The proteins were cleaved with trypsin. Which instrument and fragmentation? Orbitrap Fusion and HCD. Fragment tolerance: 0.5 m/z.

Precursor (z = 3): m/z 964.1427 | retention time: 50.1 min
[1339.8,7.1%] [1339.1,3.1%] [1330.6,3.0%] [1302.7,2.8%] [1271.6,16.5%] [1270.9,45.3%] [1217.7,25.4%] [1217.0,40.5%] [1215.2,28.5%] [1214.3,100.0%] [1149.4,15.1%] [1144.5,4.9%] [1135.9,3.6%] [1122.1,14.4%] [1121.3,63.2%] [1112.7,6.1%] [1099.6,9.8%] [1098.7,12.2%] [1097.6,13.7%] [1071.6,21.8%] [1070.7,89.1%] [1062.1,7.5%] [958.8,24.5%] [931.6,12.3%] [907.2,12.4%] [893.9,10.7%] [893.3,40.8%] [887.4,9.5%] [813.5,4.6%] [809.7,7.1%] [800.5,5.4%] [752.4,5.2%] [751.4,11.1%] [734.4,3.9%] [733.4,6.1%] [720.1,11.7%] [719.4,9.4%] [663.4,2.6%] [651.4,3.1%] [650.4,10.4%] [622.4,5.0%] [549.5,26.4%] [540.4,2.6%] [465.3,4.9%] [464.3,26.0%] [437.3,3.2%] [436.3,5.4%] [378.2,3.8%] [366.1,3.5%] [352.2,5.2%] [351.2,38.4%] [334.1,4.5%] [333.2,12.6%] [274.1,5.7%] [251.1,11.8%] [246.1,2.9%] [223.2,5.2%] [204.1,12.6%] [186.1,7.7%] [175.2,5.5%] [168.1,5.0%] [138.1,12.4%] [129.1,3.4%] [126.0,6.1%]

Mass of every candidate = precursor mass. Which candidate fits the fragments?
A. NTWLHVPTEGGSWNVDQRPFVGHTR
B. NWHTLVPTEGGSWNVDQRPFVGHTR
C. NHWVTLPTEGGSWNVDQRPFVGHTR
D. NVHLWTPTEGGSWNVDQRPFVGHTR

D

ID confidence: 0.99
Annotated peaks:
175.2  y1
813.5  y7
1097.6  y9
549.5  y9^2
907.2  y16^2
1070.7  y19^2
1121.3  y20^2
1214.3  y21^2
1270.9  y22^2
1339.1  y23^2
893.3  y23^3
351.2  b3
464.3  b4
650.4  b5
751.4  b6
333.2  b3-18
931.6  b8-18
186.1  a2
436.3  a4
622.4  a5
352.2  b3+i
465.3  b4+i
651.4  b5+i
752.4  b6+i